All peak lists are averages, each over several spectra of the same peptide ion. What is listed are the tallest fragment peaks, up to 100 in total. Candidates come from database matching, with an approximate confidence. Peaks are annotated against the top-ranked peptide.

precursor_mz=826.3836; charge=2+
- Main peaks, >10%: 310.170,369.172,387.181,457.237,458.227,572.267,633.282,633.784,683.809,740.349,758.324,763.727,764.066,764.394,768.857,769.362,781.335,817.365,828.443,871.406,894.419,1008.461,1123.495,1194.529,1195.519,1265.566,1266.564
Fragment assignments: y2 = 310.170 | b4-H2O = 369.172 | b4 = 387.181 | y3 = 457.237 | b5 = 458.227 | y4 = 572.267 | y11++ = 633.282 | y11++ isotope = 633.784 | y12++ = 683.809 | y13++ = 740.349 | y6 = 758.324 | y14++ = 768.857 | y14++ isotope = 769.362 | b8 = 781.335 | precursor-H2O++ = 817.365 | y7 = 871.406 | b9 = 894.419 | y8 = 1008.461 | y9 = 1123.495 | y10 = 1194.529 | b12 = 1195.519 | y11 = 1265.566 | y11 isotope = 1266.564
Possible peptides: {"DGLTAADHLGEDFYK": "99%"}
Calculated monoisotopic mass: 1650.7526 Da
Intensity explained: 84%

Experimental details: organism=Zea mays. Fragmentation: CID.